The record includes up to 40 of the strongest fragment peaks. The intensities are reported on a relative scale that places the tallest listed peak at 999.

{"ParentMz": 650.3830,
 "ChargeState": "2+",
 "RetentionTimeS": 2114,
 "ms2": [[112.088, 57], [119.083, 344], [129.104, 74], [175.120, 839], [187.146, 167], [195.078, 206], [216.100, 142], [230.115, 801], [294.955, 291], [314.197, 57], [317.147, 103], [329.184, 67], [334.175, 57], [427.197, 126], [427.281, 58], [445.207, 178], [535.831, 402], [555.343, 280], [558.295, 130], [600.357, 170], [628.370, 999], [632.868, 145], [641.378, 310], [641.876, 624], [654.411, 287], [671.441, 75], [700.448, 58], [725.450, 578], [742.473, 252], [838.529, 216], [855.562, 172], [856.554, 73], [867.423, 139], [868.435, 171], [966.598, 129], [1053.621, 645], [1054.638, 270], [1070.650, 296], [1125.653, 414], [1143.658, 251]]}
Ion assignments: 175.12 -> y1; 671.44 -> y5; 742.47 -> y6; 855.56 -> y7; 1070.65 -> y9; 535.83 -> y9 2+; 230.12 -> b2; 317.15 -> b3; 445.21 -> b4; 558.30 -> b5; 1125.65 -> b10; 314.20 -> y2-NH3; 427.28 -> y3-NH3; 555.34 -> y4-NH3; 654.41 -> y5-NH3; 725.45 -> y6-NH3; 838.53 -> y7-NH3; 966.60 -> y8-NH3; 1053.62 -> y9-NH3; 427.20 -> b4-H2O; 641.38 -> prec-H2O 2+; 641.88 -> prec-NH3 2+; 216.10 -> internal QS; 329.18 -> internal SQL; 112.09 -> imm(R-NH3)
Assignment: TQSQLAVQIRR
ID confidence: firm
Formula: C54H98N20O17
Precursor mass error: +7.4 ppm
Bonds covered: 6 of 10
Protein match: Serine protease HTRA2, mitochondrial (HTRA2, O43464)
Residues: 433-443
Organism: Homo sapiens
Neutral mass: 1298.751 Da
Residues the ladder does not order: T1-Q2, V7-R10

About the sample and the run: Species of origin: Homo sapiens. The peptides result from digestion with trypsin. Ions fragmented via HCD.